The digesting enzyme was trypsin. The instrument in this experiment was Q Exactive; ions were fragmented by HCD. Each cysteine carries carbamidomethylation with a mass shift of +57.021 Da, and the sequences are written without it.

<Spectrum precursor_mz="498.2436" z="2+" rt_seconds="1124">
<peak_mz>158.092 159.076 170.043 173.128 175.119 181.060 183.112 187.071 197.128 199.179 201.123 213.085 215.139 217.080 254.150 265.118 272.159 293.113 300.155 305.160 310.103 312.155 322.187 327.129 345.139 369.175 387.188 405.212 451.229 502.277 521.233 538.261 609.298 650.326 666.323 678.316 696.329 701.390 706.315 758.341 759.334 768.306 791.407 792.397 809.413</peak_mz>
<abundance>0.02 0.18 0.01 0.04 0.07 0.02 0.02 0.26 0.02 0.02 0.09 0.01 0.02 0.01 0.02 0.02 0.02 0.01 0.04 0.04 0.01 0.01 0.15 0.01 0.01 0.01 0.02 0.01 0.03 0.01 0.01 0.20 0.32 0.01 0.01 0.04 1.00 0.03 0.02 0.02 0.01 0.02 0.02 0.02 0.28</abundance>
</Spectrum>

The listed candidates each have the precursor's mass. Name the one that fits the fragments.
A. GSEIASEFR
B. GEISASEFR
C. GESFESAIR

B fits best. The b and y ion matches total 6 for A, 11 for B and 4 for C.

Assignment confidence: 0.99
Annotation:
m/z 158.09: y1-NH3
m/z 159.08: a2
m/z 173.13: IS-CO internal
m/z 175.12: y1
m/z 183.11: IS-H2O internal
m/z 187.07: b2
m/z 201.12: IS internal
m/z 217.08: SE internal
m/z 272.16: a3
m/z 300.16: b3
m/z 305.16: y2-NH3
m/z 322.19: y2
m/z 369.18: b4-H2O
m/z 387.19: b4
m/z 405.21: y7++
m/z 451.23: y3
m/z 521.23: y4-NH3
m/z 538.26: y4
m/z 609.30: y5
m/z 678.32: y6-H2O
m/z 696.33: y6
m/z 791.41: y7-H2O
m/z 809.41: y7